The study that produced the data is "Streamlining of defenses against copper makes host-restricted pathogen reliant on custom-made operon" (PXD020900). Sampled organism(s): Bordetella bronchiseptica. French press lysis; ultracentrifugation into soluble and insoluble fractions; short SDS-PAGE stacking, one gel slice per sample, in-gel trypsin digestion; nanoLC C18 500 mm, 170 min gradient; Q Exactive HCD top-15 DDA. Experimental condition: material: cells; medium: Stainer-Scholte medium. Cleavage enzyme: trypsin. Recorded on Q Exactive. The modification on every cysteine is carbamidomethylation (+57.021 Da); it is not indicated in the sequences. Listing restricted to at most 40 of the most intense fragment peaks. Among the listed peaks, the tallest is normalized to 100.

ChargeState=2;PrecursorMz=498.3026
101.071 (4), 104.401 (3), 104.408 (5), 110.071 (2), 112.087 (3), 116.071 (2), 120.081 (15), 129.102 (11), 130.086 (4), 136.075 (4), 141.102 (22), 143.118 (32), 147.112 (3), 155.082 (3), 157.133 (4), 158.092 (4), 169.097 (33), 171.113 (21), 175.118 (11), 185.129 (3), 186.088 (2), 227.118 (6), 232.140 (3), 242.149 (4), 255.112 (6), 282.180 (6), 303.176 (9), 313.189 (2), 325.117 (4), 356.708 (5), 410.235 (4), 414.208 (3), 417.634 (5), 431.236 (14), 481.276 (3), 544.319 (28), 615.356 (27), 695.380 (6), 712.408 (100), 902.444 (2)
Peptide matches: {"GLIPALQAGR": "99%"}
Calculated monoisotopic mass: 994.5924 Da; Error: -1.7 ppm; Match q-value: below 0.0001; Protein match: ABC transporter, substrate-binding protein, family 3 (L490_2445, A0ABR4RKK0); Location: 76-85; Taxon: Bordetella bronchiseptica; Measured neutral mass: 994.591 Da; Residues the ladder does not order: G1-L2
Annotated peaks:
101.071 (4) [immonium Q], 104.401 (3) [unassigned], 104.408 (5) [unassigned], 110.071 (2) [unassigned], 112.087 (3) [immonium R-NH3], 116.071 (2) [unassigned], 120.081 (15) [unassigned], 129.102 (11) [unassigned], 130.086 (4) [unassigned], 136.075 (4) [unassigned], 141.102 (22) [internal PA-CO], 143.118 (32) [a2+], 147.112 (3) [unassigned], 155.082 (3) [unassigned], 157.133 (4) [internal AL-CO], 158.092 (4) [y1-NH3+], 169.097 (33) [internal PA], 171.113 (21) [b2+], 175.118 (11) [y1+], 185.129 (3) [internal AL], 186.088 (2) [unassigned], 227.118 (6) [unassigned], 232.140 (3) [y2+], 242.149 (4) [internal LQ], 255.112 (6) [unassigned], 282.180 (6) [internal IPA], 303.176 (9) [y3+], 313.189 (2) [internal ALQ], 325.117 (4) [unassigned], 356.708 (5) [y7++], 410.235 (4) [unassigned], 414.208 (3) [y4-NH3+], 417.634 (5) [unassigned], 431.236 (14) [y4+], 481.276 (3) [internal PALQA], 544.319 (28) [y5+], 615.356 (27) [y6+], 695.380 (6) [y7-NH3+], 712.408 (100) [y7+], 902.444 (2) [unassigned]